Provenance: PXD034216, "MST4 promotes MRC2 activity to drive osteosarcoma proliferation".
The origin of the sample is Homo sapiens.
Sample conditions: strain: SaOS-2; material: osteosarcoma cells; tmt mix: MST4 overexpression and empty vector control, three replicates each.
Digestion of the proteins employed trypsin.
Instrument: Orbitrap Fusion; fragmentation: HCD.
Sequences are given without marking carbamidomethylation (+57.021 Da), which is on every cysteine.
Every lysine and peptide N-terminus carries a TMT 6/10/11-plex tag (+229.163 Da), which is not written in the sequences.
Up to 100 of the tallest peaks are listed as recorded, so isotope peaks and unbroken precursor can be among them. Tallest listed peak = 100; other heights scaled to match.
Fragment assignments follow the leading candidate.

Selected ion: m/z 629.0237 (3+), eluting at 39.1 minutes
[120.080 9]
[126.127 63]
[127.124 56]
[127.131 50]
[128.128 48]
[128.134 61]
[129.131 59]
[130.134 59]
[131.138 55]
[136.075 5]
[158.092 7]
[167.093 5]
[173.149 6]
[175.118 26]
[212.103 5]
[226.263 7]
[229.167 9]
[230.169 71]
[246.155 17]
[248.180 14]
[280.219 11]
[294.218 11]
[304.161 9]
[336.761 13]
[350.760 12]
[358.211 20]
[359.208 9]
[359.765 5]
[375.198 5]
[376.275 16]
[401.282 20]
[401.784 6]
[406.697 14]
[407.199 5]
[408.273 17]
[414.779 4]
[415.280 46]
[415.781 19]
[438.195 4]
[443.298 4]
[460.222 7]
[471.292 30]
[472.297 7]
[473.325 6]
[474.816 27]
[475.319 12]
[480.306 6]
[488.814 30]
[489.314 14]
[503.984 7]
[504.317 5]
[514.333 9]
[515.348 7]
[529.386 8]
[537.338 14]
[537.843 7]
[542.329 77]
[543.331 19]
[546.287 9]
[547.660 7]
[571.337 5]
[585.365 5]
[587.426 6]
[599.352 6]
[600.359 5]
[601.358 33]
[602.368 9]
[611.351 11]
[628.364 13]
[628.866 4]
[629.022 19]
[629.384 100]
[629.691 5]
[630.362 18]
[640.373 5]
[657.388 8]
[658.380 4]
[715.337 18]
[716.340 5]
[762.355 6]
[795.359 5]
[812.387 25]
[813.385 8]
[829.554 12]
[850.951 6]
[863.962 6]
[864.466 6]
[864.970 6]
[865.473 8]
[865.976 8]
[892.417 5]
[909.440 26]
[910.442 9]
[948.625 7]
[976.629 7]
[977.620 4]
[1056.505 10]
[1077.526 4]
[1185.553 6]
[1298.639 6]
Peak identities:
  175.118 y(1) +R
  246.155 y(2) +A
  375.198 y(3) +E
  715.337 y(6) +PNE
  812.387 y(7) +P
  406.697 y(7)^2
  909.440 y(8) +P
  1056.505 y(9) +F
  1185.553 y(10) +E
  1298.639 y(11) +I
  587.426 b(1) +K
  294.218 b(1)^2
  350.760 b(2)^2 +I
  829.554 b(3) +E
  415.280 b(3)^2
  976.629 b(4) +F
  488.814 b(4)^2
  537.338 b(5)^2 +P
  158.092 y(1)-NH3
  795.359 y(7)-NH3
  892.417 y(8)-NH3
  480.306 b(4)-NH3^2
  948.625 a(4)
  629.022 prec^3
  438.195 PPNE internal
  120.080 immonium F
  230.169 cleaved tag
  126.127 tag reporter
  127.124 tag reporter
  127.131 tag reporter
  128.128 tag reporter
  128.134 tag reporter
  129.131 tag reporter
  130.134 tag reporter
  131.138 tag reporter
  407.199 y(7)^2 iso1
  415.781 b(3)^2 iso1
  489.314 b(4)^2 iso1
  537.843 b(5)^2 iso1
  716.340 y(6) iso1
  813.385 y(7) iso1
  910.442 y(8) iso1
Interpretation: KIEFPPPNEEAR (confidence 99%)
Modifications: only the fixed ones | Calculated mass: 1884.0511 Da | Cleavages seen: 9 of 11 | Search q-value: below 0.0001 | Species: Homo sapiens